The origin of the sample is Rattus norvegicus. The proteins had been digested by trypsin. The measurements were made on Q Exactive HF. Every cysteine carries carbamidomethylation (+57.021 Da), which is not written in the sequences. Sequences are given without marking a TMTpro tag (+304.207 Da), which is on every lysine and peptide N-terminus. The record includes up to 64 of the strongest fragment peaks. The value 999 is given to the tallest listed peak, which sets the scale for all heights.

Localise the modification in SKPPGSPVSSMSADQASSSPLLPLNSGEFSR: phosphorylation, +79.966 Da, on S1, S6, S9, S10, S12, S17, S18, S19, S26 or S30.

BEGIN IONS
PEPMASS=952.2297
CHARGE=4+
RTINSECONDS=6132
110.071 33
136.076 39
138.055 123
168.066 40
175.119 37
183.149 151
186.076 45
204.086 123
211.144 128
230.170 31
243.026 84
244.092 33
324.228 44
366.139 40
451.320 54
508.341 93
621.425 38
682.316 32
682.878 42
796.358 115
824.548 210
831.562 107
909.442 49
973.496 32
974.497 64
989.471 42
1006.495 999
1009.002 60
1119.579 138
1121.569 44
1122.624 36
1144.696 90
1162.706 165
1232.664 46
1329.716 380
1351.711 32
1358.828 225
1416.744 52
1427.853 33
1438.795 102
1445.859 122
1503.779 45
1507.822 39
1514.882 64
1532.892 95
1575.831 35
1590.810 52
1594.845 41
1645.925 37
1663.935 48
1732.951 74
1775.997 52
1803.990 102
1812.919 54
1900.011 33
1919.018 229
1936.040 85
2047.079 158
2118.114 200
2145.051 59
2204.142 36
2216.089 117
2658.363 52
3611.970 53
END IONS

S12 bears the modification, and the peptide is SKPPGSPVSSMS(ph)ADQASSSPLLPLNSGEFSR. On the basis of b10 at 1532.892 and b11 at 1663.935, the site that fits is S12, not S10. What is seen for b9 at 1445.859, b10 at 1532.892 and b11 at 1663.935 fits S12 and does not fit S9. The signal assigned to b14++ at 1009.002, b15 at 2145.051 and b16 at 2216.089 is compatible with S12 and not with S17.

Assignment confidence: very likely
What each peak is: 175.119: y1; 183.149: int. PL-CO; 211.144: int. PL; 244.092: int. DQ; 324.228: int. PLL; 682.316: y6; 796.358: y7; 824.548: b2; 909.442: y8; 989.471: y9-NH3; 1006.495: y9; 1009.002: b14++; 1119.579: y10; 1144.696: b6-H2O; 1162.706: b6; 1232.664: y11; 1329.716: y12; 1351.711: b22-H3PO4++; 1358.828: b8; 1416.744: y13; 1427.853: b9-H2O; 1445.859: b9; 1503.779: y14; 1514.882: b10-H2O; 1532.892: b10; 1590.810: y15; 1645.925: b11-H2O; 1663.935: b11; 1732.951: b12-H3PO4; 1803.990: b13-H3PO4; 1812.919: b12-H2O; 1919.018: b14-H3PO4; 2047.079: b15-H3PO4; 2118.114: b16-H3PO4; 2145.051: b15; 2216.089: b16